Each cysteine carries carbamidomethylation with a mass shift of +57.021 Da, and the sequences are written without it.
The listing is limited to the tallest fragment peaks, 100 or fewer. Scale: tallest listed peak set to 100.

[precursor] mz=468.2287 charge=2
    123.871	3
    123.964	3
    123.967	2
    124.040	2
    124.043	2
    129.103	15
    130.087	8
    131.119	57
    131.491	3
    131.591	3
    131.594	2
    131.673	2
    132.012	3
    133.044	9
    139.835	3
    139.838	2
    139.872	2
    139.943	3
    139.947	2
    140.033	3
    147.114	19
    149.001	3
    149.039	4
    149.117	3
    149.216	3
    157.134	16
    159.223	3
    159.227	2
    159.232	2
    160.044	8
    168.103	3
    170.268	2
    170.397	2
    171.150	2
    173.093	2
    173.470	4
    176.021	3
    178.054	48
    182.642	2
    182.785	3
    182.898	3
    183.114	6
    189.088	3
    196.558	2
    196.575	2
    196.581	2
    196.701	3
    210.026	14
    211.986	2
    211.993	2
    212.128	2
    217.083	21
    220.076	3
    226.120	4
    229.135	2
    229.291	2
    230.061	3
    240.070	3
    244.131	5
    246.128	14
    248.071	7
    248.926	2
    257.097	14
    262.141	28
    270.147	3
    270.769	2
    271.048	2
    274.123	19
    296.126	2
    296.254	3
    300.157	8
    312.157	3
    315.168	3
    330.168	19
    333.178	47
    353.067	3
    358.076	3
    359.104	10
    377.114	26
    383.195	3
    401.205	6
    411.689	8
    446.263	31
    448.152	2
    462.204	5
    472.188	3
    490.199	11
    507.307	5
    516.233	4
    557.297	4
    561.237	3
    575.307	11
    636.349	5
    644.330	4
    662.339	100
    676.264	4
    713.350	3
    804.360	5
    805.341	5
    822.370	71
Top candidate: LCSEIADK
Reliability: confident
PTMs: only the fixed ones
Theoretical neutral mass: 934.4430 Da
Precursor mass error: -0.1 ppm
Intensity explained: 62%
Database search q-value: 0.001
From protein: Threonine synthase (thrC, Q1PUL7)
Position in protein: 196-203
Species: Kuenenia stuttgartiensis
Neutral mass: 934.443 Da
Residues the ladder does not order: none
Identified fragments: y_1 = 147.114, y_2 = 262.141, y_3 = 333.178, y_4 = 446.263, y_5 = 575.307, y_6 = 662.339, y_7 = 822.370, y_7(2+) = 411.689, b_2 = 274.123, b_4 = 490.199, y_1-H2O = 129.103, y_1-NH3 = 130.087, y_2-H2O = 244.131, y_3-H2O = 315.168, y_5-H2O = 557.297, y_6-H2O = 644.330, y_7-H2O = 804.360, y_7-NH3 = 805.341, b_4-H2O = 472.188, a_2 = 246.128, a_4 = 462.204, SE-CO internal = 189.088, SE internal = 217.083, CS-CO internal = 220.076, CS-H2O internal = 230.061, CS internal = 248.071, IAD internal = 300.157, SEI-H2O internal = 312.157, SEI internal = 330.168, CSE-H2O internal = 359.104, CSE internal = 377.114, SEIA internal = 401.205, immonium C(cam) = 133.044

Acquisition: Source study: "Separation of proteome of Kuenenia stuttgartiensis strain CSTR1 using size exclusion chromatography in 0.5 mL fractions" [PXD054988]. Organism(s): Candidatus Kuenenia stuttgartensis. Sample conditions: run type: fraction series; strain: CSTR1; material: cell extract; extract: size exclusion fraction F17 (0.5 mL); fraction: F17. Proteins were digested with trypsin. The instrument in this experiment was Orbitrap Fusion; ions were fragmented by HCD.